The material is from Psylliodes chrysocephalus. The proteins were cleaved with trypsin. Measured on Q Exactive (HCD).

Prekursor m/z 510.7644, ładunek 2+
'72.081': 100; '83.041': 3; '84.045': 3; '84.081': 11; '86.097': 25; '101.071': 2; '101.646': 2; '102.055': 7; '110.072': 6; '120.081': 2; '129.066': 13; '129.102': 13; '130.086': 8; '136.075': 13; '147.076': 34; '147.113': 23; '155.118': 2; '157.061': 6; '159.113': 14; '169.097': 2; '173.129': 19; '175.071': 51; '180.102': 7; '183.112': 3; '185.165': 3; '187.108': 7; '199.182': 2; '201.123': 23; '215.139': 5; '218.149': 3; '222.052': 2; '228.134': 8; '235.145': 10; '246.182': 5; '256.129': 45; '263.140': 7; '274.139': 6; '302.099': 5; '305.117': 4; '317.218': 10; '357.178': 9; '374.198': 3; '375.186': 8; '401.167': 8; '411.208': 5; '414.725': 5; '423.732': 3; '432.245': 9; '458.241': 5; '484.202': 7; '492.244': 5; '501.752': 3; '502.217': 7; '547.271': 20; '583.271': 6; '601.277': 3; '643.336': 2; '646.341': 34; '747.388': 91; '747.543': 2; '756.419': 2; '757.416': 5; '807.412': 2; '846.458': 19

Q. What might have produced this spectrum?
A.
#1 SSVTVDDAVK | 0.99

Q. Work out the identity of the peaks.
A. {"72.081": "V immonium", "747.388": "y7", "175.071": "b2", "256.129": "b3-H2O", "646.341": "y6", "147.076": "a2", "147.113": "y1", "201.123": "internal VT", "547.271": "y5", "846.458": "y8", "173.129": "internal VT-CO", "159.113": "internal SV-CO", "129.102": "y1-H2O", "84.081": "K-NH3 immonium", "317.218": "y3", "357.178": "b4-H2O", "432.245": "y4", "401.167": "internal VDDA", "130.086": "y1-NH3", "375.186": "b4", "187.108": "internal SV", "157.061": "b2-H2O", "274.139": "b3", "414.725": "y8-H2O(2+)", "458.241": "y9-H2O(2+)", "302.099": "internal DDA", "246.182": "y2", "423.732": "y8(2+)", "183.112": "internal VT-H2O", "374.198": "y7(2+)", "169.097": "internal SV-H2O"}